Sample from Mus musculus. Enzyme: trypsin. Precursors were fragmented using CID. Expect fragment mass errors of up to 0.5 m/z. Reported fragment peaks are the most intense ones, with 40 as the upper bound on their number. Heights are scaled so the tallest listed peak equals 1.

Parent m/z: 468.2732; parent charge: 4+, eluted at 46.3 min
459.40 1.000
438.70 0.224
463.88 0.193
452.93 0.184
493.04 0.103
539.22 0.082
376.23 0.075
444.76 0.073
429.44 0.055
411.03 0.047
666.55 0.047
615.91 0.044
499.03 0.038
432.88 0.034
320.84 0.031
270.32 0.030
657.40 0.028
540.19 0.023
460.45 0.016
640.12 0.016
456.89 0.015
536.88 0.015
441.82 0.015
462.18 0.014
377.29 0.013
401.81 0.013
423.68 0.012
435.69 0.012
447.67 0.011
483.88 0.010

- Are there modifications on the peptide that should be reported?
  Yes. Modification entry: a TMT 6/10/11-plex tag on the N-terminus, a TMT 6/10/11-plex tag on K2, carbamidomethylation on C5 and a TMT 6/10/11-plex tag on K10.

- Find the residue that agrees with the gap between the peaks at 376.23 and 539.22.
  The gap comes to 162.99. The residue that fits is tyrosine (Y), residue mass 163.06.

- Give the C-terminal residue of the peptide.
  Lysine, i.e. K.

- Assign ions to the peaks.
  y1 (376.23); y2 (539.22); y2(2+) (270.32); y3(2+) (320.84); b7(2+) (615.91); b8(2+) (666.55); b8-H2O(2+) (657.40); p-H2O(4+) (463.88); y1+i (377.29); y2+i (540.19)

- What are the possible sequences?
  [TMT6plex]-EK[TMT6plex]PVC[Carbamidomethyl]GTTYK[TMT6plex], 99%

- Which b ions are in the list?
  b7 and b8.